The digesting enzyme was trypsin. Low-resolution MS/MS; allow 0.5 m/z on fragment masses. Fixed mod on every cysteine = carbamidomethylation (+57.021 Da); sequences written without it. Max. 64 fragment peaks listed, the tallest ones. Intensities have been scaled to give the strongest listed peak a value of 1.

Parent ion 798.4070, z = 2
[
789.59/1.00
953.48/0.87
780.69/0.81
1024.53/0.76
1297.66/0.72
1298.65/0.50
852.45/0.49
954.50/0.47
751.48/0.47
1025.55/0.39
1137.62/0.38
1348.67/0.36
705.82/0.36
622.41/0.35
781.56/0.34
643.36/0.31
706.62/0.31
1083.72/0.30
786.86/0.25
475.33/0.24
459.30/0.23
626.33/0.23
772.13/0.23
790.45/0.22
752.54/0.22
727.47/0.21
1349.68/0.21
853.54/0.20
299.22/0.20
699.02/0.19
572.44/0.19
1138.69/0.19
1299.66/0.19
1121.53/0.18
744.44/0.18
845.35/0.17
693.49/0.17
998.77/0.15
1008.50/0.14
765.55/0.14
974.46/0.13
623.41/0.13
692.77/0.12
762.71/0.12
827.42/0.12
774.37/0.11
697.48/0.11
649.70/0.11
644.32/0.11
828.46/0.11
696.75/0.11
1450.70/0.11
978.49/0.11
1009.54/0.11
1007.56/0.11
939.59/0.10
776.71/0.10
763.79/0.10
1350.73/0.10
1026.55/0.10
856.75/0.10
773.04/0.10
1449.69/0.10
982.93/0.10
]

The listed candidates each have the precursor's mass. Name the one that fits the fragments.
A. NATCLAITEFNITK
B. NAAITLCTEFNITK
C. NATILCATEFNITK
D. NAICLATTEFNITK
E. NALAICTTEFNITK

Candidate D.

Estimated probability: 0.99
Marked peaks:
299.22  b3+
459.30  b4+
475.33  y4+
572.44  b5+
622.41  y5+
623.41  y5+ isotope
626.33  b6-NH3+
643.36  b6+
644.32  b6+ isotope
705.82  y12++
744.44  b7+
751.48  y6+
752.54  y6+ isotope
789.59  precursor-H2O++
827.42  b8-H2O+
845.35  b8+
852.45  y7+
853.54  y7+ isotope
953.48  y8+
954.50  y8+ isotope
974.46  b9+
1007.56  y9-NH3+
1024.53  y9+
1025.55  y9+ isotope
1121.53  b10+
1137.62  y10+
1138.69  y10+ isotope
1297.66  y11+
1298.65  y11+ isotope
1348.67  b12+
1349.68  b12+ isotope
1449.69  b13+